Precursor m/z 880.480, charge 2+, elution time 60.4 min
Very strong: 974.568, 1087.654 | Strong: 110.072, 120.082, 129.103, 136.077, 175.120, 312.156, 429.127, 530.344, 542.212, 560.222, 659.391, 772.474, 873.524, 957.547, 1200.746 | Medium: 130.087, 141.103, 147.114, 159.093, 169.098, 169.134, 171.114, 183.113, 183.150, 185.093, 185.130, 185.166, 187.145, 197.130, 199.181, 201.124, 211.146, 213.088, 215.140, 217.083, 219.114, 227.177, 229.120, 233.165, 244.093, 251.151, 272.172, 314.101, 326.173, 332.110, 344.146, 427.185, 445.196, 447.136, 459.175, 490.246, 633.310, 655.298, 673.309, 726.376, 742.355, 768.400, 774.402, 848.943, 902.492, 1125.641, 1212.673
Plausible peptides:
1) LDDDTIITTLENLKR, 99%
Monoisotopic mass: 1758.9363 Da
Protein: Cytoplasmic dynein 1 heavy chain 1 (DYNC1H1, Q14204)
Residues: 3761-3775
Fragment matches: 175.120: y1; 530.344: y4; 659.391: y5; 772.474: y6; 873.524: y7; 974.568: y8; 1087.654: y9; 1200.746: y10; 229.120: b2; 344.146: b3; 459.175: b4; 560.222: b5; 673.309: b6; 957.547: y8-NH3; 542.212: b5-H2O; 655.298: b6-H2O; 201.124: a2; 187.145: TI-CO internal; 197.130: TI-H2O internal; 199.181: II-CO internal; 215.140: TI internal; 217.083: DT internal; 227.177: II internal; 244.093: EN internal; 314.101: DDT-H2O internal; 332.110: DDT internal; 445.196: DDTI internal; 447.136: DDDT internal

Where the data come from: The sample under study is from Homo sapiens. MS/MS fragmentation: HCD.